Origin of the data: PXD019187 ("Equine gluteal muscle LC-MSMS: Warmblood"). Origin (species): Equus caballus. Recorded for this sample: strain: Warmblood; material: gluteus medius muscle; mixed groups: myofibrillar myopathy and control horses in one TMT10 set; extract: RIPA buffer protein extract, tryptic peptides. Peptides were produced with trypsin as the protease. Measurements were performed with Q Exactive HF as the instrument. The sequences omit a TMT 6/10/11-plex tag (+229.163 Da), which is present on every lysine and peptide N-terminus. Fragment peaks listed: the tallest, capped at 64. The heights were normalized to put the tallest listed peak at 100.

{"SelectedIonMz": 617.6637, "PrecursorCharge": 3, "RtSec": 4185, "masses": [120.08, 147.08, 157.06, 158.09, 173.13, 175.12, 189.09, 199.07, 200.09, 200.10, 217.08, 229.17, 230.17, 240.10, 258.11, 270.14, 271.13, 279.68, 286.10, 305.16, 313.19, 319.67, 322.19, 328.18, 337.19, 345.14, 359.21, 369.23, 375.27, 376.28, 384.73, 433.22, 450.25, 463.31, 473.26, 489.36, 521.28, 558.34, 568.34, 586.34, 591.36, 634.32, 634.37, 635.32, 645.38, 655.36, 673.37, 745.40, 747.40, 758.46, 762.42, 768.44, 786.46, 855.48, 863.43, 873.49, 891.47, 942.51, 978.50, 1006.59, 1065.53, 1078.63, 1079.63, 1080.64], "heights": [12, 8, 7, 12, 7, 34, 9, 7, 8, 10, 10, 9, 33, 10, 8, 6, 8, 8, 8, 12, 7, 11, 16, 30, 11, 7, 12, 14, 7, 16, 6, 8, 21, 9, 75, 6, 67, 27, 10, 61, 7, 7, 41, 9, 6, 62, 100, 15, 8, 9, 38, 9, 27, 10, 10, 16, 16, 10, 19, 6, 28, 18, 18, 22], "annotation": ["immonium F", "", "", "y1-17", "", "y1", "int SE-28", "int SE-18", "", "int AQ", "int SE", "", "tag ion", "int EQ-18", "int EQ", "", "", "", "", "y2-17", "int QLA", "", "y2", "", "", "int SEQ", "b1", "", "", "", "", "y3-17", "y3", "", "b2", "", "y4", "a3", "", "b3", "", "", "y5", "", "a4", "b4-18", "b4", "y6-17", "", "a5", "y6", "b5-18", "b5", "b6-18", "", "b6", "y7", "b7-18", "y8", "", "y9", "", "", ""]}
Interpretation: ENISISSEQLAQFR
Confidence: near certain
Modifications: only the fixed ones
Molecular formula: C77[13C]4H132N21[15N]O27
Error: -2.4 ppm
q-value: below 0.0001
Source protein: Carbonic anhydrase (CA1, F6ZBG0)
Position in protein: 215-228
Organism: Equus caballus
Residues whose order the peaks leave open: none